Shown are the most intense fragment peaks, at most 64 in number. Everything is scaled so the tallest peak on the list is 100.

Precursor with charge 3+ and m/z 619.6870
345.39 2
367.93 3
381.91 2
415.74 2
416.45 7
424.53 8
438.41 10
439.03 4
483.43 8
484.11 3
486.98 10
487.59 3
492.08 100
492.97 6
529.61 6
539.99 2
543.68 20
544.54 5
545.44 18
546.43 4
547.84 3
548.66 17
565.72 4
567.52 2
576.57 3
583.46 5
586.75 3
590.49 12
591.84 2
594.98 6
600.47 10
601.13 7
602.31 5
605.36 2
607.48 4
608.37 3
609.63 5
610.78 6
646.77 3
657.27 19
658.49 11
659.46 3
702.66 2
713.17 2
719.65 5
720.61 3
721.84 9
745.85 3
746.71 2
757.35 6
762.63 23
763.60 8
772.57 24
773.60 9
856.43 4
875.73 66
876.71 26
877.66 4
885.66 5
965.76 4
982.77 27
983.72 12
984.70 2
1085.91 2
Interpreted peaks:
m/z 345.39: y3
m/z 416.45: y4
m/z 438.41: b8 2+
m/z 486.98: b9 2+
m/z 492.08: y9 2+
m/z 543.68: b10 2+
m/z 545.44: y5
m/z 546.43: y5 iso1
m/z 548.66: y10 2+
m/z 600.47: b11 2+
m/z 657.27: b12 2+
m/z 721.84: b13 2+
m/z 762.63: b7
m/z 772.57: y7
m/z 773.60: y7 iso1
m/z 875.73: b8
m/z 876.71: b8 iso1
m/z 885.66: y8
m/z 982.77: y9
m/z 983.72: y9 iso1
m/z 1085.91: b10
Matches:
1) LSLHDPVLPLNIEAPTK (high, 99%)
Modified residues: none
Formula: C85H141N21O25
Theoretical neutral mass: 1856.0407 Da
Error: -0.8 ppm
Backbone bonds with an ion: 8 of 16
Order not fixed by the main ion series: L1-V7, P15-K17

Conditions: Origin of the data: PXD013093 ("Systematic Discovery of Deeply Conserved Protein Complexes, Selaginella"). Sample: Selaginella moellendorffii. The digest was prepared with trypsin. Instrument: Orbitrap Fusion Lumos. MS2 resolution: low (0.5 m/z tolerance).